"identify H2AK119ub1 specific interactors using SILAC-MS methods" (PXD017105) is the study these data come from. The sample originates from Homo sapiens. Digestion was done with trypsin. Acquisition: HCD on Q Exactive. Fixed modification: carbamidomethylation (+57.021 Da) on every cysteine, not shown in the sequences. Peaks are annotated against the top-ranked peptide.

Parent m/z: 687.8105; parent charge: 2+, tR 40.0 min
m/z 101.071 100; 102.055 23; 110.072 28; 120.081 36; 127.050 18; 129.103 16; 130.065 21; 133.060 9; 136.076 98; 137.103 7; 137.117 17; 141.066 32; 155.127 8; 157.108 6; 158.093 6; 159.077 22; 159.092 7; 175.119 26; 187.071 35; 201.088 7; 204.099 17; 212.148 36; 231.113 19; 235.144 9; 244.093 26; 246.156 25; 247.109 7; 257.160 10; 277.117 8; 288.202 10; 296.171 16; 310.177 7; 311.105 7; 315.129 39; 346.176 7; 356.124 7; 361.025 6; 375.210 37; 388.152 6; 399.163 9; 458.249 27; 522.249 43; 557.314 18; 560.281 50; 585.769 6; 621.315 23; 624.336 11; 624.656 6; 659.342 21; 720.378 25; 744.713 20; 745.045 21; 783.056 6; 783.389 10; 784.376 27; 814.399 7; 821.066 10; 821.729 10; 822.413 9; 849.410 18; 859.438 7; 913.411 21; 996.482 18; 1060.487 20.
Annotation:
155.13  y1
212.15  y2
375.21  y3
522.25  y4
621.32  y5
784.38  y6
913.41  y7
1060.49  y8
187.07  b2
315.13  b3
137.12  y1-H2O
458.25  y4-CH4SO
557.31  y5-CH4SO
720.38  y6-CH4SO
996.48  y8-CH4SO
585.77  y9-H2O^2
159.08  a2
101.07  imm Q
102.06  imm E
120.08  imm F
136.08  imm Y
Proposed sequence: ADQFEYVM(+15.99)YGK(+8.01), near certain, 99%
Mods: oxidation on M8 and a heavy SILAC label on K11
Monoisotopic mass: 1373.6053 Da
Precursor mass error: +0.8 ppm
Intensity explained: 54%
Bond coverage: 9 of 10
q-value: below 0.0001
Protein: DNA-directed RNA polymerases I, II, and III subunit RPABC3 (POLR2H, P52434)
Taxon: Homo sapiens
Residues whose order the peaks leave open: A1-D2